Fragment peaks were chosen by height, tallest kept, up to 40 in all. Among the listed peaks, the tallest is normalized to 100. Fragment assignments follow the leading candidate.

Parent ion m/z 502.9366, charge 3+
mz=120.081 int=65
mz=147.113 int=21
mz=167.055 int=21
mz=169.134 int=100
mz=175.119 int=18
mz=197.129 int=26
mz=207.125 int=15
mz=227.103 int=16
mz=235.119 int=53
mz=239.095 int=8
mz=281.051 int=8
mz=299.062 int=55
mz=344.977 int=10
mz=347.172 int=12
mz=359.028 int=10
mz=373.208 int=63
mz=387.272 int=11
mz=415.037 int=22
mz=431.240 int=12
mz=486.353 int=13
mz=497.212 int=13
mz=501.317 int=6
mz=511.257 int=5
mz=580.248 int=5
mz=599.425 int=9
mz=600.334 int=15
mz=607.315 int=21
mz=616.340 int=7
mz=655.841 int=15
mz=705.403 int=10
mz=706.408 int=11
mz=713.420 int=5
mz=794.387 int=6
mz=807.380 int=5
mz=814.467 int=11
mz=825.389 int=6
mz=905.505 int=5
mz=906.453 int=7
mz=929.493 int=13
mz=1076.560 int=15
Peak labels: y1 +K at 147.11 | y3 +PE at 373.21 | y5 +NL at 600.33 | y6 +I at 713.42 | y7 +T at 814.47 | y8 +D at 929.49 | y9 +F at 1076.56 | y10++ +H at 607.32 | y11++ +P at 655.84 | b2 +PV at 197.13 | b4 +PH at 431.24 | b6++ +FD at 347.17 | b7 +T at 794.39 | b9++ +IN at 511.26 | a2 at 169.13 | int PH-CO at 207.13 | int PE at 227.10 | int PH at 235.12 | int PHFD at 497.21 | imm(F) at 120.08
Best candidate: PVPHFDTINLPEK
Conf.: 99%
Mods: none; Molecular formula: C70H107N17O20; Monoisotopic mass: 1505.7878 Da; Explained intensity: 67%; Peptide ends: one end was not made by the enzyme

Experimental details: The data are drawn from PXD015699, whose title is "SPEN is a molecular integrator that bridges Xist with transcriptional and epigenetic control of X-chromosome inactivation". The sample was prepared from Mus musculus. The sample: material: nuclear extract; extract: GFP-trap immunoprecipitate. Enzymatic digestion was performed using trypsin. How were the spectra acquired? On Q Exactive HF-X, using HCD.